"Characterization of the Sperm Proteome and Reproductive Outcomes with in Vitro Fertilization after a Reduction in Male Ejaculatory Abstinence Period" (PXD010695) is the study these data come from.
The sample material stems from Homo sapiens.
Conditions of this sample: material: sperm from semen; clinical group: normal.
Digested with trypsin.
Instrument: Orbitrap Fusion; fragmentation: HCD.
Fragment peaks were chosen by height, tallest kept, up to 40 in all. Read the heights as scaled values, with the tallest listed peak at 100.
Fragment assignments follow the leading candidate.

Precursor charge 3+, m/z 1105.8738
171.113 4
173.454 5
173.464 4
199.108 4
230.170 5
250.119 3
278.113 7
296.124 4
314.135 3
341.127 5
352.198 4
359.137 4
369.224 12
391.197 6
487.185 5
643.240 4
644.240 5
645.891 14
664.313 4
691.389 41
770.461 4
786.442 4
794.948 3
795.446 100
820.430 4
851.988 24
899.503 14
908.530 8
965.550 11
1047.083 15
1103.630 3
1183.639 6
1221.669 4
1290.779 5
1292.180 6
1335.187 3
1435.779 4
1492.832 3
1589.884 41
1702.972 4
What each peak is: 795.446 -> y12(2+); 1589.884 -> y12; 691.389 -> y6; 851.988 -> y13(2+); 1047.083 -> y16(2+); 645.891 -> y9(2+); 899.503 -> internal-PSDLK(tmt)E; 369.224 -> y3; 965.550 -> y15(2+); 908.530 -> y14(2+); 278.113 -> internal-YN; 391.197 -> internal-IYN; 1183.639 -> y18(2+); 1290.779 -> y9; 341.127 -> internal-PTC(cam)-H2O; 487.185 -> b4; 230.170 -> whole tag; 1702.972 -> y13; 359.137 -> internal-PTC(cam); 820.430 -> y7; 199.108 -> internal-PT; 171.113 -> internal-PT-CO; 352.198 -> y3-NH3; 296.124 -> internal-DPT-H2O; 786.442 -> y12-H2O(2+); 770.461 -> internal-PSDLK(tmt); 1492.832 -> y11; 1103.630 -> y17(2+); 250.119 -> internal-YN-CO; 314.135 -> internal-DPT; 1335.187 -> y21(2+)
Rank 1: (ac)-MDPTC(cam)SSEC(cam)IYNLIPSDLK(tmt)EPPQPPR (99%)
Modifications: acetylation on the N-terminus, carbamidomethylation on C5, carbamidomethylation on C9 and a TMT 6/10/11-plex tag on K19
Mass error: +5.2 ppm
Backbone bonds with an ion: 14 of 25
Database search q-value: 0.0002
Protein: Enkurin (ENKUR, Q8TC29)
Location: 1-26
Species: Homo sapiens
Measured neutral mass: 3314.600 Da